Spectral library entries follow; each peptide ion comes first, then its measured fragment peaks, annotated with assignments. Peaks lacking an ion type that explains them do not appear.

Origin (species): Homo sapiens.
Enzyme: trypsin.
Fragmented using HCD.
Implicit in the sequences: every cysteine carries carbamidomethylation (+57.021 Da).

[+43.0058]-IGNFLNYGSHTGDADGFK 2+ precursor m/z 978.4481
m=110.071 h=13 imm H
m=120.081 h=75 imm F
m=129.102 h=100 a1
m=130.086 h=17 y1-NH3
m=136.076 h=5 imm Y
m=147.113 h=32 y1
m=157.097 h=40 b1
m=172.071 h=23 internal GN
m=214.118 h=10 b2
m=228.134 h=4 internal LN
m=234.123 h=13 internal NF-CO
m=250.118 h=5 internal NY-CO
m=262.118 h=5 internal NF
m=278.112 h=4 internal NY
m=282.119 h=4 internal GSH
m=294.181 h=10 y2
m=300.166 h=8 a3
m=311.135 h=7 b3-NH3
m=319.140 h=28 internal GNF
m=328.161 h=43 b3
m=351.202 h=37 y3
m=375.203 h=6 internal NFL
m=432.223 h=10 internal GNFL
m=447.236 h=4 a4
m=458.204 h=8 b4-NH3
m=466.230 h=10 y4
m=475.229 h=37 b4
m=537.267 h=19 y5
m=709.315 h=27 y7
m=810.362 h=26 y8
m=929.412 h=5 y9-H2O
m=947.421 h=13 y9
m=1034.447 h=9 y10
m=1073.458 h=4 y11-H2O
m=1091.474 h=18 y11
m=1254.533 h=11 y12
m=1368.583 h=6 y13
m=1481.665 h=4 y14
Estimated probability: 0.99

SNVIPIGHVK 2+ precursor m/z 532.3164
m=110.072 h=41 imm H
m=129.102 h=25 y1-H2O
m=130.086 h=9 y1-NH3
m=147.113 h=13 y1
m=185.056 h=4 b2-NH3
m=202.082 h=100 b2
m=237.135 h=18 internal HV
m=273.156 h=4 a3
m=283.143 h=4 b3-H2O
m=294.154 h=4 internal GHV
m=301.151 h=56 b3
m=308.171 h=4 internal IGH
m=383.239 h=4 y3
m=405.221 h=18 internal PIGH
m=440.260 h=10 y4
m=504.290 h=22 internal PIGHV
m=650.398 h=88 y6
m=763.483 h=21 y7
Estimated probability: 0.99